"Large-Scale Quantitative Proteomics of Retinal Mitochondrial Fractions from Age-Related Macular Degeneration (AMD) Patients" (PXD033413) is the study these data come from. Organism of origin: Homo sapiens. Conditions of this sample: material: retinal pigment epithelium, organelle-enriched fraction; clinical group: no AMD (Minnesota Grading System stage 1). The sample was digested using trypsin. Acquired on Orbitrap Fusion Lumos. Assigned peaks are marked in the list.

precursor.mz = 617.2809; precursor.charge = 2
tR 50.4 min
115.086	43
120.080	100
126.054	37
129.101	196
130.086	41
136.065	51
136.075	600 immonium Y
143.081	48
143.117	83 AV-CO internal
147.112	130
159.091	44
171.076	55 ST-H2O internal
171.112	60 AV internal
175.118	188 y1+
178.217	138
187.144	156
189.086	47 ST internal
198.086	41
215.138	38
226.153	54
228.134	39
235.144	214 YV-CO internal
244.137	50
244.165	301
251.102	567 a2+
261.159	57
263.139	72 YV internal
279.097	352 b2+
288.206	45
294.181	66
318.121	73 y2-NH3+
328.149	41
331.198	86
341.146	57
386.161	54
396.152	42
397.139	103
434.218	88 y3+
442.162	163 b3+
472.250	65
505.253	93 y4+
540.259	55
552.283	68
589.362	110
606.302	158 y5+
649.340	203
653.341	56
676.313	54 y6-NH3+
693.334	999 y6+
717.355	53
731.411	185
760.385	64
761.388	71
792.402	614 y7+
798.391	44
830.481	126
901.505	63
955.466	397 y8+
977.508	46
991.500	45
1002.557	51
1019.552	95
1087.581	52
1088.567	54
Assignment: DYYVSTAVC(cam)R
Confidence: very strong
PTMs: carbamidomethylation on C9; Molecular formula: C53H80N14O18S; Calculated mass: 1232.5496 Da; Error: -1.9 ppm; Intensity explained: 58%; Bond coverage: 7 of 9; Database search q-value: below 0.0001; Protein: Secreted phosphoprotein 24 (SPP2, Q13103); Residues: 108-117